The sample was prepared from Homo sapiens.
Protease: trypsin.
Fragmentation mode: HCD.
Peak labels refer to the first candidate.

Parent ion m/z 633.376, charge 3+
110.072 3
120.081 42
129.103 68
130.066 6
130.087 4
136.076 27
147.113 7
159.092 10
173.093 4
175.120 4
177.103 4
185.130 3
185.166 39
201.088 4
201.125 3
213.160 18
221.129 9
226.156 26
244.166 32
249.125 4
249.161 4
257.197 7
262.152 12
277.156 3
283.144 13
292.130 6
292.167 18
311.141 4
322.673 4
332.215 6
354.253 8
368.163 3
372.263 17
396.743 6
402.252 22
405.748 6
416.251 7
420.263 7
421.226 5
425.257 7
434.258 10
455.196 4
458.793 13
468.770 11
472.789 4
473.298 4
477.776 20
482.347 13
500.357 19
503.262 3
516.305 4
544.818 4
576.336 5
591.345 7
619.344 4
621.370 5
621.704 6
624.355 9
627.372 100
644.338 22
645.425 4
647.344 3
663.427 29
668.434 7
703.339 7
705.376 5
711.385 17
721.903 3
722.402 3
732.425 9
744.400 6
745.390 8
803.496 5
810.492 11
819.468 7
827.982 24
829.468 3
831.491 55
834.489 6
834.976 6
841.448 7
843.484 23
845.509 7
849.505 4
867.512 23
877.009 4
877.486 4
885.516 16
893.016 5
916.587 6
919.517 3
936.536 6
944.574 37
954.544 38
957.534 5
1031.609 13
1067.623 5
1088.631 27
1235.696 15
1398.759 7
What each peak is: {"120.081": "F immonium", "129.103": "y1-H2O+", "130.087": "y1-NH3+", "136.076": "Y immonium", "147.113": "y1+", "159.092": "W immonium", "185.166": "a2+", "201.125": "int(LS)", "213.160": "b2+", "226.156": "y2-H2O+", "244.166": "y2+", "249.161": "int(YL-CO)", "257.197": "int(KK)", "277.156": "int(YL)", "283.144": "int(FY-CO)", "292.130": "int(SGF)", "292.167": "int(YK)", "311.141": "int(FY)", "332.215": "y5++", "354.253": "y3-H2O+", "368.163": "int(GFY)", "372.263": "y3+", "405.748": "y6++", "416.251": "b6++", "420.263": "int(YKK)", "434.258": "y7++", "455.196": "int(SGFY)", "468.770": "y8-H2O++", "472.789": "b7++", "477.776": "y8++", "482.347": "b4+", "500.357": "y4+", "516.305": "b8++", "544.818": "b9++", "627.372": "p-H2O+++", "663.427": "y5+", "803.496": "a6+", "810.492": "y6+", "819.468": "b13-NH3++", "827.982": "b13++", "831.491": "b6+", "834.976": "y13-NH3++", "843.484": "y13++", "867.512": "y7+", "893.016": "y14++", "936.536": "y8-H2O+", "944.574": "b7+", "954.544": "y8+", "1031.609": "b8+", "1067.623": "y9+", "1088.631": "b9+", "1235.696": "b10+", "1398.759": "b11+"}
Peptide: LVLRWYLSGFYKKPK
Confidence: confident, 99%
Next best: none
PTMs: none | Theoretical neutral mass: 1897.0978 Da | Explained intensity: 74% | Cleavages seen: 12 of 14 | Protein: Oxysterol-binding protein-related protein 5 (OSBPL5, Q9H0X9) | Position in protein: 428-442 | Taxon: Homo sapiens